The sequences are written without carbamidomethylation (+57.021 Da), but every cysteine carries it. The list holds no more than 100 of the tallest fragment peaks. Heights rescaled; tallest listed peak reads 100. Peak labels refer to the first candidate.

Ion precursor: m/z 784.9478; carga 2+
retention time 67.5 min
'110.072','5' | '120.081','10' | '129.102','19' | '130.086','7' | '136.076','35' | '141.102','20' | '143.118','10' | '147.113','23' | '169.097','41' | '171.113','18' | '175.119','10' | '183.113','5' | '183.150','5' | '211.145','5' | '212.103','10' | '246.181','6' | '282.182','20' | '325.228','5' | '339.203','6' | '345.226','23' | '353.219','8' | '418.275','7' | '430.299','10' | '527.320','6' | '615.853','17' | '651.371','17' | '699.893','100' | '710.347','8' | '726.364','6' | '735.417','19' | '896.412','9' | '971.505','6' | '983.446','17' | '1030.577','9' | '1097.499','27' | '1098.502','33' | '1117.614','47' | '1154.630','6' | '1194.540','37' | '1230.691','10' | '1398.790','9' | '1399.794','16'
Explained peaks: [(147.113, "y_1 +K"), (246.181, "y_2 +V"), (430.299, "y_4 +AL"), (1030.577, "y_9"), (1117.614, "y_10 +S"), (1230.691, "y_11 +L"), (615.853, "y_11^2"), (651.371, "y_12^2 +A"), (1398.790, "y_13 +P"), (699.893, "y_13^2"), (735.417, "y_14^2 +A"), (171.113, "b_2 +VA"), (339.203, "b_4 +PA"), (129.102, "y_1-H2O"), (130.086, "y_1-NH3"), (527.320, "y_5-H2O"), (143.118, "a_2"), (141.102, "int. AP-CO"), (169.097, "int. AP"), (282.182, "int. PAL"), (353.219, "int. APAL")]
Candidate sequences:
#1 VAPALSEEVKDALVK	almost certain
Modifications: none; Elemental formula: C70H121N17O23; Calculated mass: 1567.8821 Da; Share of listed intensity explained: 60%; Bonds covered: 9 of 14; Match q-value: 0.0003; Measured neutral mass: 1567.881 Da; Order not fixed by the main ion series: E7-D11, A12-L13

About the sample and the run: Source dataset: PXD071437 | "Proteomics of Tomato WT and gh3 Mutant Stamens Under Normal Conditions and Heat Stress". The sample originates from Solanum lycopersicum. Conditions of this sample: strain: Micro-Tom; material: stamens from 10 mm floral buds. Peptides were produced with trypsin as the protease. Tandem mass spectra were obtained on Q Exactive.